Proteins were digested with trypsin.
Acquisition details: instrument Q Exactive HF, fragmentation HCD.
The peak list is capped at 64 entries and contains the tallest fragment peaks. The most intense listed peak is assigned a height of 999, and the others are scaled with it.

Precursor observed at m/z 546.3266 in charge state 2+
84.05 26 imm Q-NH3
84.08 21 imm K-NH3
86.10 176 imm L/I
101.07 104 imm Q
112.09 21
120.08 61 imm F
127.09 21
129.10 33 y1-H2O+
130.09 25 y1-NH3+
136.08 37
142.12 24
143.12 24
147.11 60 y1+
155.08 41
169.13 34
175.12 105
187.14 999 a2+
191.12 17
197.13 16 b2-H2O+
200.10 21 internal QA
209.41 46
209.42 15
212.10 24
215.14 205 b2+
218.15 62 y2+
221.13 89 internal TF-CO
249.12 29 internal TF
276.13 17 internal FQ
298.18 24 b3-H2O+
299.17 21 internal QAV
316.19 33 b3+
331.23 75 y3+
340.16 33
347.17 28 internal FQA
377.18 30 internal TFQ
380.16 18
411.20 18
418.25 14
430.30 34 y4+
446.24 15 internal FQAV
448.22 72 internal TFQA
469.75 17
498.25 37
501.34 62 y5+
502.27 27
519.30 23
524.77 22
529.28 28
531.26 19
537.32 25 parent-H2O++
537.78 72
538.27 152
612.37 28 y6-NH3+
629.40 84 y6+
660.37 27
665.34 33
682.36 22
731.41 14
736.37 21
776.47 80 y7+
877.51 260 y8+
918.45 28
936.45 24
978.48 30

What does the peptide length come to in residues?
10 residues.

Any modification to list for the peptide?
None.

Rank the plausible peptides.
TITFQAVIAK, probability 99%

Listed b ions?
b2 and b3.

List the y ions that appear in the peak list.
y1, y2, y3, y4, y5, y6, y7 and y8.